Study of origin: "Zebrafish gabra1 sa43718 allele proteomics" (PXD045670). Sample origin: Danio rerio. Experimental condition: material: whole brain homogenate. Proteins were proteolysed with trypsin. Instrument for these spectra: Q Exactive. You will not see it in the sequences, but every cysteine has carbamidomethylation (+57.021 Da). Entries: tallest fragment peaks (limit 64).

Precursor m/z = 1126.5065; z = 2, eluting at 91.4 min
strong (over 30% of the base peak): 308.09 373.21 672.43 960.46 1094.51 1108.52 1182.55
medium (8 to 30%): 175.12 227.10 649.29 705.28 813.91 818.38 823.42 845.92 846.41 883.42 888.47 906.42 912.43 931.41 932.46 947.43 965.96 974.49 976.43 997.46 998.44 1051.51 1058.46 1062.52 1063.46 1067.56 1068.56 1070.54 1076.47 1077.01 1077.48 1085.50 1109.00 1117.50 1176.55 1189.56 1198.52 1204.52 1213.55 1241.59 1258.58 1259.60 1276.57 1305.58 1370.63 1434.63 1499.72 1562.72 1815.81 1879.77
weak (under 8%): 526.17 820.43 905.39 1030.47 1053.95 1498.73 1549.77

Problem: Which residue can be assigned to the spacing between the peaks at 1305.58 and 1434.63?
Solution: Here the gap is 129.05, a match for glutamate (E) with its residue mass of 129.04.

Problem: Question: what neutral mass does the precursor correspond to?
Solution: (m/z − 1.00728) × 2 = 2250.998 Da.

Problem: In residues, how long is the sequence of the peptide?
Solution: A total of 19 residues.

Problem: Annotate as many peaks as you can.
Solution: 373.21 y_3 +PEK; 649.29 y_5 +M(+15.99)E; 976.43 y_8 +PTE; 1063.46 y_9 +S; 1176.55 y_10 +L; 1305.58 y_11 +E; 1434.63 y_12 +E; 1562.72 y_13 +K; 845.92 y_14(2+) +K; 997.46 y_17(2+) +STD; 818.38 b_7; 947.43 b_8 +E; 1076.47 b_9 +E; 1189.56 b_10 +L; 1276.57 b_11 +S; 912.43 y_8-64; 1241.59 y_11-64; 1370.63 y_12-64; 1498.73 y_13-64; 813.91 y_14-64(2+); 1058.46 b_9-18; 1258.58 b_11-18; 1815.81 b_16-64; 931.41 b_16-18(2+); 1094.51 precursor-64(2+); 1117.50 precursor-18(2+); 1077.48 b_9 13C; 1499.72 y_13-64 13C

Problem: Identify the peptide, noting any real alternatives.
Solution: {"EESTDKKEELSPTEM(+15.99)EPEK": "99%"}